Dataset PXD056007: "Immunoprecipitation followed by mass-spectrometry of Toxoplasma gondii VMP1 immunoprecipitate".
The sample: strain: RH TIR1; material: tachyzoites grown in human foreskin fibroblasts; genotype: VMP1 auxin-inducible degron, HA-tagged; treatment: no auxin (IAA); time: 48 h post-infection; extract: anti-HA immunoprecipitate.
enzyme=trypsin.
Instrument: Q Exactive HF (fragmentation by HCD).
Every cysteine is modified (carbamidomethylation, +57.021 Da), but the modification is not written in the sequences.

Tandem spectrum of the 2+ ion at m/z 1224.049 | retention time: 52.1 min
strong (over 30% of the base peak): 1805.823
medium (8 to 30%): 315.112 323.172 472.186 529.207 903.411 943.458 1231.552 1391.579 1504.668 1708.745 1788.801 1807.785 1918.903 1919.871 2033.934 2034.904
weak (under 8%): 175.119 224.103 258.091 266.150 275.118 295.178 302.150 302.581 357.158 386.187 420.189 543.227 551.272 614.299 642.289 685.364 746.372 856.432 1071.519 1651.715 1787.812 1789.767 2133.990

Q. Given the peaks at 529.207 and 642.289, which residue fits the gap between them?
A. The two peaks differ by 113.082; this matches leucine or isoleucine (L/I), residue mass 113.084.

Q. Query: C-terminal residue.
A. Arginine, R.

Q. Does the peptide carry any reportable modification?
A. No, there is none to report.

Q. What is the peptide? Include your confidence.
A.
#1 GPCVDLPGFLCCGASGNSYFLR: 0.99

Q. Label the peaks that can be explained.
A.
mz,ion
175.119,y1
258.091,internal-PC
302.150,internal-PGF
315.112,b3
357.158,internal-PCV
472.186,internal-PCVD
529.207,b5
614.299,a6
642.289,b6
685.364,y5
856.432,y7
903.411,y16(2+)
943.458,y8
1071.519,y10
1231.552,y11
1391.579,y12
1504.668,b14
1651.715,y14
1708.745,y15
1787.812,y16-H2O
1788.801,y16-NH3
1805.823,y16
1918.903,y17
2033.934,y18

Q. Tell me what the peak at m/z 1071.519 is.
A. The ion y10 gives the peak at m/z 1071.519; it corresponds to the last 10 residues (GASGNSYFLR), charge 1+.

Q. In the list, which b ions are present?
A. b3, b5, b6 and b14.